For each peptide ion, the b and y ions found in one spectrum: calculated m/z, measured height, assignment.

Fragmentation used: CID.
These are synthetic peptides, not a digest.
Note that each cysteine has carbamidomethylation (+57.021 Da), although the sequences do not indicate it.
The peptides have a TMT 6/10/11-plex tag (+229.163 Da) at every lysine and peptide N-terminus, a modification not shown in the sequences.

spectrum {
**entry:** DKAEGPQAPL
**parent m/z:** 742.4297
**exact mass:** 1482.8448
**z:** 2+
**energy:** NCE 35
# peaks
229.155;20 y2
345.197;40 b1
480.282;30 b5(2+)
525.303;10 y5
528.808;10 b6(2+)
582.325;20 y6
592.837;550 b7(2+)
628.356;1000 b8(2+)
676.882;60 b9(2+)
702.455;20 b2
711.367;100 y7
773.492;20 b3
902.535;70 b4
959.556;30 b5
1139.662;30 y9
1184.668;30 b7
1255.705;90 b8
}

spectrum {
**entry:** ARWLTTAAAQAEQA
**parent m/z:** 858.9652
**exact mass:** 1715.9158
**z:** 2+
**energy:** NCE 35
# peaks
550.824;65 b8(2+)
586.343;129 b9(2+)
650.372;290 b10(2+)
685.891;323 b11(2+)
750.412;774 b12(2+)
756.472;97 b4
759.363;97 y8
814.441;1000 b13(2+)
958.567;32 b6
1029.604;65 b7
1100.641;129 b8
1171.678;161 b9
1299.737;129 b10
1370.774;65 b11
1499.817;97 b12
}

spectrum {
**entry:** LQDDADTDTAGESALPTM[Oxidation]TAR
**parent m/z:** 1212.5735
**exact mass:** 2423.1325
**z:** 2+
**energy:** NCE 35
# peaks
343.254;10 b1
471.313;90 b2
586.340;730 b3
610.801;40 y12(2+)
661.324;10 y13(2+)
692.340;300 y6
701.367;730 b4
772.404;90 b5
805.424;80 y7
876.461;50 y8
887.431;1000 b6
963.493;220 y9
977.421;10 y19(2+)
988.478;70 b7
1041.450;50 y20(2+)
1092.535;30 y10
1103.505;990 b8
1149.557;190 y11
1220.594;20 y12
1275.590;100 b10
1321.642;630 y13
1332.612;50 b11
1436.669;100 y14
1461.654;330 b12
1537.716;590 y15
1548.686;90 b13
1619.723;160 b14
1652.743;50 y16
1723.780;400 y17
1732.807;660 b15
1838.807;330 y18
1930.908;20 b17
1953.834;60 y19
}

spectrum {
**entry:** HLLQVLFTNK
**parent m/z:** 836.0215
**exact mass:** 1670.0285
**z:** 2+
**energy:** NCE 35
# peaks
367.229;566 b1
376.276;868 y1
480.313;711 b2
490.319;253 y2
591.366;542 y3
593.397;639 b3
596.369;24 y8(2+)
648.387;24 b9(2+)
721.456;1000 b4
738.435;855 y4
820.524;699 b5
851.519;928 y5
933.608;735 b6
950.587;711 y6
1078.646;711 y7
1080.677;398 b7
1181.724;120 b8
1191.730;916 y8
1295.767;530 b9
1304.814;578 y9
}

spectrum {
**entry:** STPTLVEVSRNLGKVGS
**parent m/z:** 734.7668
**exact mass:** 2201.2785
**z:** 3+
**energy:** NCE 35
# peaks
317.202;125 b1
418.250;188 b2
515.303;42 b3
530.327;42 y8(2+)
573.843;62 y9(2+)
616.350;188 b4
619.398;104 y4
623.377;812 y10(2+)
650.377;333 b10(2+)
676.419;417 y5
687.899;104 y11(2+)
707.399;417 b11(2+)
763.941;83 b12(2+)
789.503;146 y6
792.451;83 b13(2+)
793.975;62 y13(2+)
828.503;188 b6
844.499;62 y14(2+)
893.025;1000 y15(2+)
903.546;271 y7
943.549;354 y16(2+)
957.545;479 b7
971.080;146 b14(2+)
1056.614;104 b8
1143.646;42 b9
1146.679;42 y9
1245.748;42 y10
1374.790;42 y11
1473.859;21 y12
}

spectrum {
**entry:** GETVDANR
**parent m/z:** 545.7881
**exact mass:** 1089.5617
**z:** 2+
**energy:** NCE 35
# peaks
175.119;60 y1
287.192;10 b1
289.162;10 y2
360.199;790 y3
416.234;80 b2
475.226;40 y4
517.282;50 b3
574.294;10 y5
616.350;90 b4
675.342;80 y6
731.377;1000 b5
802.414;60 b6
804.385;20 y7
916.457;90 b7
}

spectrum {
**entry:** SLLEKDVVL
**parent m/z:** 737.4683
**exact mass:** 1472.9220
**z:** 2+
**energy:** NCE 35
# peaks
317.202;30 b1
430.286;40 b2
515.339;60 b5(2+)
543.370;40 b3
572.853;1000 b6(2+)
579.371;30 y8(2+)
622.387;410 b7(2+)
672.413;730 b4
802.524;50 y5
931.566;50 y6
1044.650;50 y7
1157.734;30 y8
}

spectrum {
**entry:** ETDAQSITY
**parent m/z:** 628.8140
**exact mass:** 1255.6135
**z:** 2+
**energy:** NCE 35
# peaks
182.081;34 y1
283.129;559 y2
460.260;51 b2
483.245;68 y4
575.287;34 b3
611.304;729 y5
646.325;17 b4
774.383;102 b5
797.368;17 y7
861.415;68 b6
974.499;1000 b7
1075.547;34 b8
}

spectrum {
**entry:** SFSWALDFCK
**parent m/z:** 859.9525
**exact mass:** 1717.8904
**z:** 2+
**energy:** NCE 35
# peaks
317.202;50 b1
376.276;1000 y1
456.247;40 y5(2+)
464.271;70 b2
491.765;130 y6(2+)
536.306;90 y2
551.303;130 b3
584.805;10 y7(2+)
683.375;630 y3
737.382;140 b4
798.402;230 y4
808.419;230 b5
911.486;180 y5
921.503;140 b6
982.523;200 y6
1036.530;580 b7
1168.602;110 y7
1183.599;60 b8
1255.634;120 y8
1343.629;180 b9
1402.703;70 y9
}